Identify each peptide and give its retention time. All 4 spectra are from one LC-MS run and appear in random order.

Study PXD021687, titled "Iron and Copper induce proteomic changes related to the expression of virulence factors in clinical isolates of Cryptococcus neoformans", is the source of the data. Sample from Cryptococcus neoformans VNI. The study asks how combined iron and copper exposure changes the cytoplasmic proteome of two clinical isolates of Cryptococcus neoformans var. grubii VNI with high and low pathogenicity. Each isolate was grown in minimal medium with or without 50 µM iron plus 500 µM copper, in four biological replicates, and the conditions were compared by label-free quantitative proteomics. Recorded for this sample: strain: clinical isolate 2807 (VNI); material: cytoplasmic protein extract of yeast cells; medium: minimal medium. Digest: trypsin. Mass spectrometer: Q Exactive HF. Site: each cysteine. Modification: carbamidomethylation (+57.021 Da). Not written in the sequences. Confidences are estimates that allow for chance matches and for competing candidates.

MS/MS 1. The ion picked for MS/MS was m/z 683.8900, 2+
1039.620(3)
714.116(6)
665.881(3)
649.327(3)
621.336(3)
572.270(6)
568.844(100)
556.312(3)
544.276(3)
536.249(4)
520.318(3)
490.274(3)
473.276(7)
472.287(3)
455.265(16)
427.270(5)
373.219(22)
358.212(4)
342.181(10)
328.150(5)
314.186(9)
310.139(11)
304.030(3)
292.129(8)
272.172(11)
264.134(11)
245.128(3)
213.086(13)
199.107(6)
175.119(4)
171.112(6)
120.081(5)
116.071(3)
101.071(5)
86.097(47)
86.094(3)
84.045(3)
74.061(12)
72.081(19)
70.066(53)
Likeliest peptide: (+42.01)-STPPFLPLVTPR (99%)
Assigned peaks: 70.066 Imm-P; 72.081 Imm-V; 74.061 Imm-T; 86.097 Imm-L/I; 120.081 Imm-F; 171.112 internal-TP-CO; 175.119 y(1); 199.107 internal-TP; 213.086 b(2)-H2O; 245.128 internal-PF; 272.172 y(2); 310.139 b(3)-H2O; 328.150 b(3); 342.181 internal-PPF; 358.212 internal-PFL; 373.219 y(3); 455.265 y(4)-NH3; 472.287 y(4); 520.318 y(9)++; 544.276 a(5); 568.844 y(10)++; 572.270 b(5); 1039.620 y(9)
tR = 139.5 min

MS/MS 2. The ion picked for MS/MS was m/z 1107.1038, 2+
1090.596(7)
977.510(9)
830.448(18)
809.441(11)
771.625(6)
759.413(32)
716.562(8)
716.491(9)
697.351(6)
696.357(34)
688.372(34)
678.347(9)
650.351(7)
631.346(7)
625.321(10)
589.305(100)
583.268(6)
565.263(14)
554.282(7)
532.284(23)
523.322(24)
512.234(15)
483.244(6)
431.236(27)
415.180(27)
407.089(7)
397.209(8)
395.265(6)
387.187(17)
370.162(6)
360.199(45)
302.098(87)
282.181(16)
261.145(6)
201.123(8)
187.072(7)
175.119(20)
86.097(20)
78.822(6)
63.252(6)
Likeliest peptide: DADLPLALQSVLFAAVGTAGQR (99%)
Assigned peaks: 86.097 Imm-L/I; 175.119 y(1); 187.072 b(2); 282.181 internal-PLA; 302.098 b(3); 360.199 y(3); 387.187 a(4); 395.265 internal-LPLA; 397.209 internal-ADLP; 415.180 b(4); 431.236 y(4); 512.234 b(5); 523.322 internal-PLALQ; 532.284 y(5); 589.305 y(6); 625.321 b(6); 678.347 b(7)-H2O; 688.372 y(7); 696.357 b(7); 759.413 y(8); 809.441 b(8); 830.448 y(9); 977.510 y(10); 1090.596 y(11)
tR = 173.4 min

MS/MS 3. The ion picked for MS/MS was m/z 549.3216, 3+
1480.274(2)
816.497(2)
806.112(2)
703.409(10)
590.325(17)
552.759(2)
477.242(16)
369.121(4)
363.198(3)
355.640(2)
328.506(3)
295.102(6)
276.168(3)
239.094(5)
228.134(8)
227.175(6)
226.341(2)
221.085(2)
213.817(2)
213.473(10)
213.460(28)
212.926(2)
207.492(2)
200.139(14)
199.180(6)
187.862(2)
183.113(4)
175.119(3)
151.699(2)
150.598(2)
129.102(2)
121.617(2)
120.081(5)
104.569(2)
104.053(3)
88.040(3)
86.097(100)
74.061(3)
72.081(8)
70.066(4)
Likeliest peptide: NLTTSSLLLILNSTR (99%)
Assigned peaks: 74.061 Imm-T; 86.097 Imm-L/I; 175.119 y(1); 199.180 internal-LL-CO; 200.139 a(2); 227.175 internal-LL; 228.134 b(2); 276.168 y(2); 363.198 y(3); 477.242 y(4); 590.325 y(5); 703.409 y(6); 816.497 y(7)
tR = 130.0 min

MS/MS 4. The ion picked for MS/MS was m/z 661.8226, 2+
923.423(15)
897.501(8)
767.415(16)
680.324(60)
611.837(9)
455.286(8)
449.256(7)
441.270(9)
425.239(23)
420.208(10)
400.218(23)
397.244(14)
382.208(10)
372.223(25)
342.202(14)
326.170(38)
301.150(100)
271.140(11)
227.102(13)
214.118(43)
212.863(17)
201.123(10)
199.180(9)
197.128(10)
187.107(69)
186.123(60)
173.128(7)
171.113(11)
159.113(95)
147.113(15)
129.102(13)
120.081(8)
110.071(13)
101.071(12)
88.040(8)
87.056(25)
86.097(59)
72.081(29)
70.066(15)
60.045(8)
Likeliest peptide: SVNVGWPYGTDK (99%)
Assigned peaks: 60.045 a(1); 70.066 Imm-P; 72.081 Imm-V; 87.056 Imm-N; 88.040 Imm-D; 129.102 y(1)-H2O; 147.113 y(1); 159.113 a(2); 186.123 internal-VN-CO; 187.107 b(2); 214.118 internal-VN; 271.140 internal-NVG; 301.150 b(3); 372.223 a(4); 382.208 b(4)-H2O; 400.218 b(4); 420.208 y(4); 680.324 y(6); 923.423 y(8)
tR = 70.8 min